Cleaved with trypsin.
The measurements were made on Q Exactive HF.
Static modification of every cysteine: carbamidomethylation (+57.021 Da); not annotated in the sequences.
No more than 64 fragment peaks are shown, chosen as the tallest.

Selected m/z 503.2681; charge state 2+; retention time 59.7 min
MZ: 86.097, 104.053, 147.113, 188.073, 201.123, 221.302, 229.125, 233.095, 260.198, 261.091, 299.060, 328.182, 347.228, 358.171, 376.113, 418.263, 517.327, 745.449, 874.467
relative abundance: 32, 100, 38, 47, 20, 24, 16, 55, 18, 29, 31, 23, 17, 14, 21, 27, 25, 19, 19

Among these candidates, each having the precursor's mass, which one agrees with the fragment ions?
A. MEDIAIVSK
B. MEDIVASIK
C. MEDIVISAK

B. Ion matches (b and y): 5 for A, 8 for B and 6 for C.

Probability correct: 99%
Ion assignments:
104.053 Imm-M
233.095 a_2
147.113 y_1
86.097 Imm-L/I
261.091 b_2
418.263 y_4
517.327 y_5
376.113 b_3
201.123 y_4-17^2
745.449 y_7
260.198 y_2
347.228 y_3